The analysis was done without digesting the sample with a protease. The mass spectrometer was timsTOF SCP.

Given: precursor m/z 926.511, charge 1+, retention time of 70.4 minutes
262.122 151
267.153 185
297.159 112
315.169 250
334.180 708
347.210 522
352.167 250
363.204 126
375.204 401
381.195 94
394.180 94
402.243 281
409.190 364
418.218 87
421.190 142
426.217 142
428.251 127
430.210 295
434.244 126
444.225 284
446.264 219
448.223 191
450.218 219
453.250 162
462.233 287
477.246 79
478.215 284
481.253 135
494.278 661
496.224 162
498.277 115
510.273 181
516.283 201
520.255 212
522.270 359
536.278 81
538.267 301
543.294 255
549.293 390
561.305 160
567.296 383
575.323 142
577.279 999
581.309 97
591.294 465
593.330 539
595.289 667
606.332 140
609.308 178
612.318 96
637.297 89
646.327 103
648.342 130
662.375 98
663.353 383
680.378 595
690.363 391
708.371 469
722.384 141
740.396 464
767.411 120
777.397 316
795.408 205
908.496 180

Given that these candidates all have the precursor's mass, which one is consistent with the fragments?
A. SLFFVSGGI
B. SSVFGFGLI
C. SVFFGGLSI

C
Matched fragment ions of the b and y series: 1 for A, 2 for B and 9 for C.

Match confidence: confident, 99%
Identified fragments: 262.122 internal FGG, 315.169 internal GGLS, 334.180 b3, 352.167 internal FFG, 375.204 internal FGGL, 409.190 internal FFGG, 428.251 y5-H2O, 446.264 y5, 453.250 a4, 481.253 b4, 510.273 a5, 520.255 b5-H2O, 538.267 b5, 567.296 a6, 575.323 y6-H2O, 577.279 b6-H2O, 593.330 y6, 595.289 b6, 680.378 a7, 690.363 b7-H2O, 708.371 b7, 722.384 y7-H2O, 740.396 y7, 767.411 a8, 777.397 b8-H2O, 795.408 b8, 908.496 precursor-H2O